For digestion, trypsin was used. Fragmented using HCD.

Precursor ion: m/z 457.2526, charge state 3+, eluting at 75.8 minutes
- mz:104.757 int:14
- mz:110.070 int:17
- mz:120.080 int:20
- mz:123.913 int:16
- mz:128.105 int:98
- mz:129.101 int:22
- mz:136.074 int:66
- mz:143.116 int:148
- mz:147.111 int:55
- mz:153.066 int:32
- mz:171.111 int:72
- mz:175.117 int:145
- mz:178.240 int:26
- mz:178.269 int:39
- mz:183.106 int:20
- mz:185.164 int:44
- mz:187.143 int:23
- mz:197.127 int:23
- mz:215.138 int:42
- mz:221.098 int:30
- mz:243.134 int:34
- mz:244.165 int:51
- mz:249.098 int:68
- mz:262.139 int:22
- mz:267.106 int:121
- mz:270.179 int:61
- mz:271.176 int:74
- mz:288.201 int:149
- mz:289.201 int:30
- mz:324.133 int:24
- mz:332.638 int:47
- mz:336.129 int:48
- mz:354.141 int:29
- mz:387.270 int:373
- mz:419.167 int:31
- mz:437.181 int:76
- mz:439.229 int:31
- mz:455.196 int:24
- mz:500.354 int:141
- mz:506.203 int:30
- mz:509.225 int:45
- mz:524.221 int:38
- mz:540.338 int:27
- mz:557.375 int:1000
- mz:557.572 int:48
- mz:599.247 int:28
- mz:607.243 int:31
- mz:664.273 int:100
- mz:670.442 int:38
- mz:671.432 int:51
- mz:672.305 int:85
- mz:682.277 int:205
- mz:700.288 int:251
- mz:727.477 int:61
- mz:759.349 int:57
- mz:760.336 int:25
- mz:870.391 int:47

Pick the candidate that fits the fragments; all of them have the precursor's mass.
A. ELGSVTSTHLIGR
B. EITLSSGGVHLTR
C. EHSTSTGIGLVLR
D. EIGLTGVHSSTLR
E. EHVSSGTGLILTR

EHSTSTGIGLVLR (C).

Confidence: 99%
Peak annotations:
immonium H: 110.070
internal GI-CO: 143.116
internal GI: 171.111
y1: 175.117
b2-H2O: 249.098
b2: 267.106
internal GLV: 270.179
y2-NH3: 271.176
y2: 288.201
b3-H2O: 336.129
b3: 354.141
y3: 387.270
b4-H2O: 437.181
y4: 500.354
y5: 557.375
b7-H2O: 682.277
b7: 700.288
y7: 727.477
b9: 870.391